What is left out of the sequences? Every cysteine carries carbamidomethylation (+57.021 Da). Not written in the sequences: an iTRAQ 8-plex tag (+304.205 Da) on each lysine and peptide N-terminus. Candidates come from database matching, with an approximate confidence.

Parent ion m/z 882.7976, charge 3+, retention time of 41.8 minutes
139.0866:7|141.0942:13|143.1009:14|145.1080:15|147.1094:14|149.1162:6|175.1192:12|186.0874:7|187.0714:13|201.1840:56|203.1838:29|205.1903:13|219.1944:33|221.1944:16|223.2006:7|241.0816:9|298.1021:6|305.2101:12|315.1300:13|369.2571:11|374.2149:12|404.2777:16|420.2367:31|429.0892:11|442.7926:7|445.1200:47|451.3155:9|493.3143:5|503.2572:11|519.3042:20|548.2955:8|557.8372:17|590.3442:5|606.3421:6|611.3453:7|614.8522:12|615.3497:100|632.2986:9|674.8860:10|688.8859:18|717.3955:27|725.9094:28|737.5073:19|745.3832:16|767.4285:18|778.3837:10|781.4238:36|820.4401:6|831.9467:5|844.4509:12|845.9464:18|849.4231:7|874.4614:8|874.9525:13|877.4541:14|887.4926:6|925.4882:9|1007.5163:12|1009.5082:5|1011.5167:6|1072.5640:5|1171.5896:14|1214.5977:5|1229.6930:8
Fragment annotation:
ion	m/z
y1	175.1192
y3	374.2149
y4	503.2572
y5	632.2986
y6	745.3832
y7	844.4509
y8	1007.5163
b1	420.2367
b2	548.2955
b4	778.3837
b5	849.4231
b9 2+	820.4401
b13 2+	1072.5640
cleaved tag	305.2101
Best candidate: DQTEATQEKYVLEEAQR, 0.99
Chemical formula: C99[13C]14H184N30[15N]2O40
Calculated mass: 2645.3758 Da
Matched intensity: 17%
Bonds covered: 11 of 16
Protein: Oxysterol-binding protein (Osbpl8, A0A0G2JXN8)
Protein positions: 719-735
Measured neutral mass: 2645.371 Da

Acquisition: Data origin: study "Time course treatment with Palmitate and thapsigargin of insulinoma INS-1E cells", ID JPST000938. The sample was prepared from Rattus rattus. Proteins digested, iTRAQ 8-plex labelled, pooled, fractionated by liquid chromatography (fractions each run separately), analysed by LC-MS/MS on LTQ Orbitrap Velos. Experimental condition: material: INS-1E insulinoma cells; strain: INS-1E. Peptides were generated by digestion with trypsin. Recorded with HCD fragmentation (instrument: LTQ Orbitrap Velos).